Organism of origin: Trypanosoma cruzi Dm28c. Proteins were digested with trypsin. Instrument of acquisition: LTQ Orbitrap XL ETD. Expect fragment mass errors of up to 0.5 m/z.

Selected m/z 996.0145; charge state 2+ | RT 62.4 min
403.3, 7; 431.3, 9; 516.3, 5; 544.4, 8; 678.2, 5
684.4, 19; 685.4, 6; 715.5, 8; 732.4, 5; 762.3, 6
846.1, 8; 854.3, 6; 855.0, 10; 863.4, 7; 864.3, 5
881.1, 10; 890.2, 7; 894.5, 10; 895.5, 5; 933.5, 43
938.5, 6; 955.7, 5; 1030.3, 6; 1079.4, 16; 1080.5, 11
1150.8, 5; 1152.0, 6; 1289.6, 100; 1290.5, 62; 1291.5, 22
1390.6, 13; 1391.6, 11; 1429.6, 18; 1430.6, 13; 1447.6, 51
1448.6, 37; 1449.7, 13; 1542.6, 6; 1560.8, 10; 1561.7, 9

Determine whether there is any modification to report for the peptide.
Nope.

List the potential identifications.
IVAFIGTPLSETDEELEK
Est. probability: 99%

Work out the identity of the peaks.
1289.6 = y11+; 1290.5 = y11+ 13C; 1447.6 = y13+; 1448.6 = y13+ 13C; 684.4 = b7-H2O+; 1429.6 = y13-H2O+; 1079.4 = y9+; 1390.6 = y12+; 1080.5 = y9+ 13C; 1391.6 = y12+ 13C; 881.1 = y16-H2O++; 1560.8 = y14+; 894.5 = b9-H2O+; 431.3 = b4+; 1561.7 = y14+ 13C; 544.4 = b5+; 715.5 = y13-H2O++; 863.4 = y7+; 403.3 = a4+; 1542.6 = y14-H2O+; 854.3 = y15++; 762.3 = y6+; 895.5 = b9-H2O+ 13C; 864.3 = y7+ 13C; 516.3 = a5+

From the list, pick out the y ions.
y6, y7, y9, y11, y12, y13, y14 and y15.

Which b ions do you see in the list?
b4 and b5.

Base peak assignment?
The identity of the m/z 1289.6 peak is y11+: the last 11 residues (PLSETDEELEK), charge 1+.